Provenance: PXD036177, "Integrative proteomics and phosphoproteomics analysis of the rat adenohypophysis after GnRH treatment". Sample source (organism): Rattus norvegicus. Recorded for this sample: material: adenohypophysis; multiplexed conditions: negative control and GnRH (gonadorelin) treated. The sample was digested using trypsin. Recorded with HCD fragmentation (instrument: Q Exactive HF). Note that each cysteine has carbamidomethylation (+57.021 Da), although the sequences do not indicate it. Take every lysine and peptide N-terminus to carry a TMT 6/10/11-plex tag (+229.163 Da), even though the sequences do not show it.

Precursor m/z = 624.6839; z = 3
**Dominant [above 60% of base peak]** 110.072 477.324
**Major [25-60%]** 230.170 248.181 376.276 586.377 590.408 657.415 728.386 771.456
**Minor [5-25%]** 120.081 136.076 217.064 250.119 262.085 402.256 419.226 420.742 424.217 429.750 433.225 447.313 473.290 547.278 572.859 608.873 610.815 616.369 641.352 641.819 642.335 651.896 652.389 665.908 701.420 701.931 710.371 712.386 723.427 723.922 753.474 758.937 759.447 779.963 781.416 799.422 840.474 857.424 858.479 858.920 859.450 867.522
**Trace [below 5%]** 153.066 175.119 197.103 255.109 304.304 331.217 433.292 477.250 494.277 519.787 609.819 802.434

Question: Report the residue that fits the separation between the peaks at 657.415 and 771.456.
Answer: That is a gap of 114.041, so it matches asparagine (N) (residue mass 114.043).

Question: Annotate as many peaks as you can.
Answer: 477.324: y2, 590.408: y3, 376.276: y1, 586.377: b4, 230.170: tag ion, 657.415: b5, 771.456: b6, 473.290: b3, 136.076: imm Y, 858.479: b7, 867.522: y5, 753.474: y4, 840.474: b7-H2O, 262.085: internal M[Oxidation]N, 402.256: b2, 331.217: b1

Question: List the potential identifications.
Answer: TAAIANSM[Oxidation]NYLTK, 99%

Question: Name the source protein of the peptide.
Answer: UDP-glucose:glycoprotein glucosyltransferase 1 (Uggt1, Q9JLA3), residues 732 to 744 (other genes whose proteins hold it: 1).

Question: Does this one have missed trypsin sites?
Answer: No.

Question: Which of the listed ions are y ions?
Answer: y1, y2, y3, y4 and y5.